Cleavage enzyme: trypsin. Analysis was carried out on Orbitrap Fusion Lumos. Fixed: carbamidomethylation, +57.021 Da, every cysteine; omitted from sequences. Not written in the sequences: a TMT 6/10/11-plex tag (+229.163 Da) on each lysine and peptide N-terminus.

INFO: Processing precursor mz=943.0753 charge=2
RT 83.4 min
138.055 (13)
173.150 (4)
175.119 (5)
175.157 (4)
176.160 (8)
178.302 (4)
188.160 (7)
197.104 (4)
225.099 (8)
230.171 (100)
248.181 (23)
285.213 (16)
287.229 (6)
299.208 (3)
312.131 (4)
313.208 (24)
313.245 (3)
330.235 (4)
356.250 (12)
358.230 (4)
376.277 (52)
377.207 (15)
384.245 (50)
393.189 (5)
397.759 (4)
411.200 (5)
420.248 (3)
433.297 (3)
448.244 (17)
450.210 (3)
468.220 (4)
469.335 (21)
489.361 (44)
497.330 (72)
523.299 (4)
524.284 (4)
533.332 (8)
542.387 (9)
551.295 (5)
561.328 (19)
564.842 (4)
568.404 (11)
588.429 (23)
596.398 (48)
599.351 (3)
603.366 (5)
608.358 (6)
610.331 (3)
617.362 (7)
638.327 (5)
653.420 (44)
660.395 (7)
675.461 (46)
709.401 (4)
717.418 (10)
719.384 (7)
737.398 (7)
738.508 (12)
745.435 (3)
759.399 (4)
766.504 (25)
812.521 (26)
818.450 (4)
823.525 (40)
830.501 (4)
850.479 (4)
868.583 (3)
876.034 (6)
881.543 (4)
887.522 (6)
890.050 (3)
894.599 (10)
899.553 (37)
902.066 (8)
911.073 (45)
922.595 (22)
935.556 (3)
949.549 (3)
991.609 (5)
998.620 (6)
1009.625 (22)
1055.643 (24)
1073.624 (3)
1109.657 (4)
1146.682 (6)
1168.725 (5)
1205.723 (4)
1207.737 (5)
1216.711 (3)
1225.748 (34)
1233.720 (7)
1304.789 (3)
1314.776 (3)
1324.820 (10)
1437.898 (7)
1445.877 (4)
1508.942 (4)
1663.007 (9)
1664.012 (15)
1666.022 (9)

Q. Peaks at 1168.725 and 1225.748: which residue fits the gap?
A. Observed 57.023, residue mass 57.021, matched to glycine (G).

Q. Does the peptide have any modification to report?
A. Yes, this peptide has oxidation on M1.

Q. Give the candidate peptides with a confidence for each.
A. M[Oxidation]ALVGLGVSHSVLK
Match confidence: 0.99
Alternative assignments: none in contention

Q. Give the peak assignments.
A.
230.171,tag ion
497.330,b3-CH4SO
376.277,y1
384.245,b2-CH4SO
596.398,b4-CH4SO
675.461,y4
911.073,prec-CH4SO 2+
653.420,b5-CH4SO
489.361,y2
823.525,b7-CH4SO
899.553,y6
1225.748,y10
812.521,y5
766.504,b6-CH4SO
1055.643,y8
588.429,y3
922.595,b8-CH4SO
1009.625,b9-CH4SO
561.328,b3
448.244,b2
377.207,b1
1324.820,y11
717.418,b5
533.332,a3
660.395,b4
1437.898,y12
1233.720,b11-CH4SO
998.620,y7
1146.682,b10-CH4SO
887.522,b7
1168.725,y9
411.200,VSHS internal
1207.737,y10-H2O
1508.942,y13
881.543,y6-H2O
312.131,SHS internal
830.501,b6
1445.877,b13-CH4SO
420.248,a2
1073.624,b9

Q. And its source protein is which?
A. Cytochrome b-c1 complex subunit 2, mitochondrial (Uqcrc2, Q9DB77), residues 218 to 231.

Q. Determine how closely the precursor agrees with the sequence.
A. Theoretical m/z = 943.0709, thus error = +4.7 ppm.